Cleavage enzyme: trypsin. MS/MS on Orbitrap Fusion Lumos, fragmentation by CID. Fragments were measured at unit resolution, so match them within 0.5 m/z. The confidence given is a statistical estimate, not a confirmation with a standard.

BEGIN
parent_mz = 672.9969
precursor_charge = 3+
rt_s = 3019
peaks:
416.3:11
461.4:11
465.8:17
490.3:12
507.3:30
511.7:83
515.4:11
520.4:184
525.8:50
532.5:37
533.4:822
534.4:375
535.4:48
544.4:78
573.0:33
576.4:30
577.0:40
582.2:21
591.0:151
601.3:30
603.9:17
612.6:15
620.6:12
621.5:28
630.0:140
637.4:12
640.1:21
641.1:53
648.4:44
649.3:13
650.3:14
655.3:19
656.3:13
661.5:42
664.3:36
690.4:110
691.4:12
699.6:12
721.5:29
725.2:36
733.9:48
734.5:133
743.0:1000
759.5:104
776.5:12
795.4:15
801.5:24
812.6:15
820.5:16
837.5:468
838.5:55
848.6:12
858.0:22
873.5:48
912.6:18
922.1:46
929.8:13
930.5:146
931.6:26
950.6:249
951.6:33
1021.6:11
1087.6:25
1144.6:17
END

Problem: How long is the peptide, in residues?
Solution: Residue count: 15.

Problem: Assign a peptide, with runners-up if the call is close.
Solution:
1) [TMT6plex]-STDPENGHIFNC[Carbamidomethyl]IQR 0.99

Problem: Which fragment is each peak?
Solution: b3 533.4 | y8^2 544.4 | y9^2 573.0 | y4 576.4 | b9^2 591.0 | y10^2 630.0 | y5 690.4 | y5 iso1 691.4 | b11^2 721.5 | y12^2 743.0 | b5 759.5 | b12^2 801.5 | y6 837.5 | y6 iso1 838.5 | b13^2 858.0 | b6 873.5 | b14^2 922.1 | b7 930.5 | b7 iso1 931.6 | y7 950.6 | y7 iso1 951.6 | y8 1087.6

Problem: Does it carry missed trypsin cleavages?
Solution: No.